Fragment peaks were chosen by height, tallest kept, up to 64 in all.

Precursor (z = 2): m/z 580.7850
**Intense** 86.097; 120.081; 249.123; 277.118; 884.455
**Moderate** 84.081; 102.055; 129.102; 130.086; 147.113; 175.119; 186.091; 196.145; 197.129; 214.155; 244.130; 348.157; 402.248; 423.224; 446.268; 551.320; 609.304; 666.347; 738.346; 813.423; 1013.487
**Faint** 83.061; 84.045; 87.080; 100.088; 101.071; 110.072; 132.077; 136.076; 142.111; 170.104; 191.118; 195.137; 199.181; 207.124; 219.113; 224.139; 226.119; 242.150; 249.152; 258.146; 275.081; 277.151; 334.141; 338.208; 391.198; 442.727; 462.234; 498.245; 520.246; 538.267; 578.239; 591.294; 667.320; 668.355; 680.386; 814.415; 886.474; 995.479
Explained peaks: y1 +K (147.113), y3 +FE (423.224), y4 +K (551.320), y5 +D (666.347), y7 +AF (884.455), y7++ (442.727), y8 +E (1013.487), b2 +FE (277.118), b3 +A (348.157), b6 +FDK (738.346), y1-H2O (129.102), y1-NH3 (130.086), y2-H2O (258.146), y8-H2O (995.479), y8-H2O++ (498.245), a2 (249.123), int. AF-CO (191.118), int. AF (219.113), int. DK (244.130), int. AFD (334.141), int. FDK (391.198), int. AFDK (462.234), int. FDKF (538.267), immonium E-H2O (84.045), immonium K-NH3 (84.081), immonium E (102.055), immonium F (120.081)
Match: FEAFDKFEK
Reliability: secure, 99%
PTMs: none | Elemental formula: C56H77N11O16 | Calculated monoisotopic mass: 1159.5550 Da | Explained intensity: 69% | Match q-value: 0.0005 | From protein: Uncharacterized protein (DPMN_031324, A0A9D4RH80) | Location: 1163-1171 | Stretches of unproven order: F7-E8

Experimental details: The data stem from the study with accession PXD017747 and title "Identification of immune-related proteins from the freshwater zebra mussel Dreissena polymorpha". The sample was sourced from Dreissena polymorpha. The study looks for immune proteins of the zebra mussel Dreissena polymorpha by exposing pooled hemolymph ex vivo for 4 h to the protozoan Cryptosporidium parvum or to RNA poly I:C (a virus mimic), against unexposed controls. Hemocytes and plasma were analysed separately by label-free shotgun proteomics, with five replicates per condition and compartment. Digest: trypsin. The instrument in this experiment was Q Exactive HF.